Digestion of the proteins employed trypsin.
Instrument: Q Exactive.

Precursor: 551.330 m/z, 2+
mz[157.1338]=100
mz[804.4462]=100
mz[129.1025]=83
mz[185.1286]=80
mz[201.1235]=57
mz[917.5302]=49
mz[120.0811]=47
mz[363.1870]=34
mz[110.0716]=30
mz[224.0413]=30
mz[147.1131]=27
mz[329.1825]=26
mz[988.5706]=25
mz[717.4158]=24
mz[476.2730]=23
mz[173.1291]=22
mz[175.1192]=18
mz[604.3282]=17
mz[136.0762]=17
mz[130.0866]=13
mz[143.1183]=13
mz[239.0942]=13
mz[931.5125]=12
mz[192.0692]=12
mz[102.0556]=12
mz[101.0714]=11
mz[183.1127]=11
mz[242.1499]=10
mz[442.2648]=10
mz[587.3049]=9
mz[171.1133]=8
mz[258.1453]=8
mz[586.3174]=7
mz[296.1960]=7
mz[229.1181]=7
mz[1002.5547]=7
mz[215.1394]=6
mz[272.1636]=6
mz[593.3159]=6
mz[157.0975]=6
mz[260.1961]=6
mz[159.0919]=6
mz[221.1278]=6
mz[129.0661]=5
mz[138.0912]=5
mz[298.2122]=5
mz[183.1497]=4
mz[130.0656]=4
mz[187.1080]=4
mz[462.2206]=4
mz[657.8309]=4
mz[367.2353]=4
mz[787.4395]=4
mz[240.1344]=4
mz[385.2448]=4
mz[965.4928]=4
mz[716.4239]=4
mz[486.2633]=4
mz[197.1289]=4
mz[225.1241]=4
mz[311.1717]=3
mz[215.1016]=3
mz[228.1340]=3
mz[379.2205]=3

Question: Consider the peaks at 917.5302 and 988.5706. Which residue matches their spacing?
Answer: The distance between the peaks is 71.0404, which fits the residue mass of alanine (A), 71.0371.

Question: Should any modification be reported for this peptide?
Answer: No, none to report.

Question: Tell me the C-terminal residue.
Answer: Lysine, i.e. K.

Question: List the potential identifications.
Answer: {"LAISLQISEK": "99%"}

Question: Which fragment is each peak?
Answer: y1 147.11; y3 363.19; y4 476.27; y5 604.33; y6 717.42; y7 804.45; y8 917.53; y9 988.57; b2 185.13; b3 298.21; b4 385.24; y1-18 129.10; y1-17 130.09; y2-18 258.15; y5-18 586.32; y5-17 587.30; b4-18 367.24; a2 157.13; int IS-28 173.13; int IS-18 183.11; int IS 201.12; int LQ 242.15; int SLQ-18 311.17; int SLQ 329.18; int ISLQ 442.26; imm Q 101.07; imm E 102.06